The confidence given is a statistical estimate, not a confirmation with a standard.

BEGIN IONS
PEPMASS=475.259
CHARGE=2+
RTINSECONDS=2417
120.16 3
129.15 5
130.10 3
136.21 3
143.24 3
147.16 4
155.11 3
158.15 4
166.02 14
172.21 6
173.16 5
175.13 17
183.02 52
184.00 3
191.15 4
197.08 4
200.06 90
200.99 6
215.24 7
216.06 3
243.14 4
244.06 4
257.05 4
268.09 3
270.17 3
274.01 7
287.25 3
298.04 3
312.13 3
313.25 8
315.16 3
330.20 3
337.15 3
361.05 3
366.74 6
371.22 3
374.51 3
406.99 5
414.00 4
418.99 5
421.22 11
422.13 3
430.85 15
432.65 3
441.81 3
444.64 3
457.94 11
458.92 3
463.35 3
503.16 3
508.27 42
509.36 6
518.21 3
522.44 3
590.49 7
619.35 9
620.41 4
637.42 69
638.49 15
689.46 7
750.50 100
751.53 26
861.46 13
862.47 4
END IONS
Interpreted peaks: y1 +R at 175.13, y3 +FV at 421.22, y4 +S at 508.27, y5 +E at 637.42, y6 +I at 750.50, b2 +AQ at 200.06, b3 +I at 313.25, y1-NH3 at 158.15, y5-H2O at 619.35, y7-NH3 at 861.46, y7-H2O 2+ at 430.85, b2-NH3 at 183.02, a2 at 172.21, immonium F at 120.16, y3 isotope at 422.13, y4 isotope at 509.36, y5 isotope at 638.49, y6 isotope at 751.53, y7-NH3 isotope at 862.47
Proposed peptide: AQIESFVR (0.99)
Mods: none; Chemical formula: C42H68N12O13; Theoretical neutral mass: 948.5029 Da; Matched intensity: 73%; Bonds covered: 5 of 7; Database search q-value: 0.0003; Taxon: Methylorubrum extorquens; Precursor neutral mass: 948.503 Da

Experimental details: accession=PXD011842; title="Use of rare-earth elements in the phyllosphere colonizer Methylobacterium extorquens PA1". In terms of species, the sample is from Methylorubrum extorquens PA1. Digestion enzyme: trypsin. Fragment spectra were generated by HCD and measured on Orbitrap Fusion. The fragment scans are low resolution (about ±0.5 m/z).